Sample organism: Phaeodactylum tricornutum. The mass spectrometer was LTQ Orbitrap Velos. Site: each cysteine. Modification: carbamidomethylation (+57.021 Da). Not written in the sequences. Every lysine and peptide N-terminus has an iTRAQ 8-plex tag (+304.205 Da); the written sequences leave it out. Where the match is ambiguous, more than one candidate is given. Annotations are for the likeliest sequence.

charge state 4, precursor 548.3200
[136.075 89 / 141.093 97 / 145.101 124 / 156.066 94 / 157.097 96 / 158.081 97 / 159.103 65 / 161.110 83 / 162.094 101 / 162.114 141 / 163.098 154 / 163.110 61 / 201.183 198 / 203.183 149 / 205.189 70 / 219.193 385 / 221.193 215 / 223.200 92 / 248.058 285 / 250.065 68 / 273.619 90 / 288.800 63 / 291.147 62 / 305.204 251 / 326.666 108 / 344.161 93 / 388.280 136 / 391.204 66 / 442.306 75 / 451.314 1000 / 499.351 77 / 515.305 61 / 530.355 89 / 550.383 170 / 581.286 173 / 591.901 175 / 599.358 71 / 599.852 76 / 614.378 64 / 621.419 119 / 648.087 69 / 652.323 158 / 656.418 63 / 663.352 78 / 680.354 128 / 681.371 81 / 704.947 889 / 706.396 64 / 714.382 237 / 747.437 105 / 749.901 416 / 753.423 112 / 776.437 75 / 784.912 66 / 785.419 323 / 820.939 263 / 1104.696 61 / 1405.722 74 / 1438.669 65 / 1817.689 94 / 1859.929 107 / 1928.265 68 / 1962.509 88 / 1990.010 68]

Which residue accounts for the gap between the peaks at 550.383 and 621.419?
Observed difference: 71.036. Matching residue: alanine (A). Residue mass: 71.037.

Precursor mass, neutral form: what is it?
The calculation (m/z − 1.00728) × 4 returns 2189.251 Da.

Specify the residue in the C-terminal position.
Lysine, i.e. K.

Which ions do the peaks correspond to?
[(451.31, "y1"), (550.38, "y2"), (581.29, "b2"), (599.36, "b5(2+)"), (599.85, "b5(2+) iso1"), (621.42, "y3"), (652.32, "b3"), (663.35, "int(KDD)"), (714.38, "b7(2+)"), (749.90, "b8(2+)"), (776.44, "int(IKDD)"), (785.42, "b9(2+)"), (820.94, "b10(2+)")]

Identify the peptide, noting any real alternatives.
M[Oxidation]EAIKDDAAAVK (99%)